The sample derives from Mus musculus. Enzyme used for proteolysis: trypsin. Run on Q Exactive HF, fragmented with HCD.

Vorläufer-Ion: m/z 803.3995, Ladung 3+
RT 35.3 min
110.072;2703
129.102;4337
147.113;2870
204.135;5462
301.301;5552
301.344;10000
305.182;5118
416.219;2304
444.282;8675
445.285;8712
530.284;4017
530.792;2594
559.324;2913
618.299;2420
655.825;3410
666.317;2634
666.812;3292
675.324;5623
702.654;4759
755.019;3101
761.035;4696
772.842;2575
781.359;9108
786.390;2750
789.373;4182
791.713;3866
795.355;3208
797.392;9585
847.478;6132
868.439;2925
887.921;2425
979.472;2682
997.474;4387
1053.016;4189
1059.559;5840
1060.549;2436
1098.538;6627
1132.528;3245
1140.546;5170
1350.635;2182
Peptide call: KPAPRAPEPN(+0.98)NHTEYASIETGK
Confidence: 98%
Chemical formula: C104H162N30O36 | Calculated mass: 2407.1768 Da | Share of listed intensity explained: 55% | Bonds covered: 11 of 21 | Measured neutral mass: 2407.177 Da | Order not fixed by the main ion series: P2-E8, P9-N10, Y15-A16, S17-E19
Peak labels: prec-18^3 = 797.392; y14^2 = 781.359; y10 = 1098.538; b8 = 847.478; b10 = 1059.559; y12^2 = 675.324; y2 = 204.135; y21^2 = 1140.546; y3 = 305.182; y9 = 997.474; y1-18 = 129.102; b10^2 = 530.284; y12-17^2 = 666.812; y8 = 868.439; y1 = 147.113; imm. H = 110.072; y9-18 = 979.472; y12-18^2 = 666.317; y14-17^2 = 772.842; b16^2 = 887.921; y11^2 = 618.299; y4-18 = 416.219